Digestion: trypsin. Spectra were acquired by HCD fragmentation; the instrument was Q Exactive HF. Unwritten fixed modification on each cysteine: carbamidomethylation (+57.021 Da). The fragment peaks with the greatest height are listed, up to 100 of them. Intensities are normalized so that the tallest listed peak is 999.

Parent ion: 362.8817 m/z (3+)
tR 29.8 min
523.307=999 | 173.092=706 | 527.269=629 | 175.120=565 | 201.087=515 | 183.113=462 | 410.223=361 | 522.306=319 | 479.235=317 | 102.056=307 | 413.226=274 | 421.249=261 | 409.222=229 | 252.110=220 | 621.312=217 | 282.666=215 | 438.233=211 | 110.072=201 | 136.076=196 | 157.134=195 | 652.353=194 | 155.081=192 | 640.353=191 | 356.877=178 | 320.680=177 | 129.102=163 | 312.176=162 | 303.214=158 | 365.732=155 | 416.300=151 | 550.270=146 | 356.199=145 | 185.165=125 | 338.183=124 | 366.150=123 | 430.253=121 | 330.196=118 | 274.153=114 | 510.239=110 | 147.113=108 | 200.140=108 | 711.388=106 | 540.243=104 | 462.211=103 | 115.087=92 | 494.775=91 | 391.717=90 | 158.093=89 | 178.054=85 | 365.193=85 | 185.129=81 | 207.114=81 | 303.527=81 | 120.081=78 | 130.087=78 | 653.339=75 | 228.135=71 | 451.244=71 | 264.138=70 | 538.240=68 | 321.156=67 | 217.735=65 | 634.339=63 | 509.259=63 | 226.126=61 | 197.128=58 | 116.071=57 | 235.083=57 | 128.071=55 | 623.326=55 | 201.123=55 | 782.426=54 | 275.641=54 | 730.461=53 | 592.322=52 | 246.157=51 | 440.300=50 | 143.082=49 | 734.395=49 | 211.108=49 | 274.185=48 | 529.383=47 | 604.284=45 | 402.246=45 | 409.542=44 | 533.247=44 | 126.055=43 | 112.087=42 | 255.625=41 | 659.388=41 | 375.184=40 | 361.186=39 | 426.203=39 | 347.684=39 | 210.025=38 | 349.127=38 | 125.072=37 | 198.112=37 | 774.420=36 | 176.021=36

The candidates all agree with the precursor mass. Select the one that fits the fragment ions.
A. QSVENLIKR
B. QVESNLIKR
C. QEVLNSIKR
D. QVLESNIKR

B, that is, QVESNLIKR. How many b and y ions match? 4 for A, 8 for B, 5 for C and 5 for D.

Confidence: secure, 99%
Peak assignments: {"y1": 175.120, "y2": 303.214, "y3": 416.300, "y4": 529.383, "y6": 730.461, "y6++": 365.732, "y7++": 430.253, "b2": 228.135, "y1-NH3": 158.093, "y7-H2O++": 421.249, "b2-NH3": 211.108, "b4-H2O": 426.203, "b5-H2O": 540.243, "a2": 200.140, "parent-H2O+++": 356.877, "Imm-E": 102.056, "Imm-R-NH3": 112.087}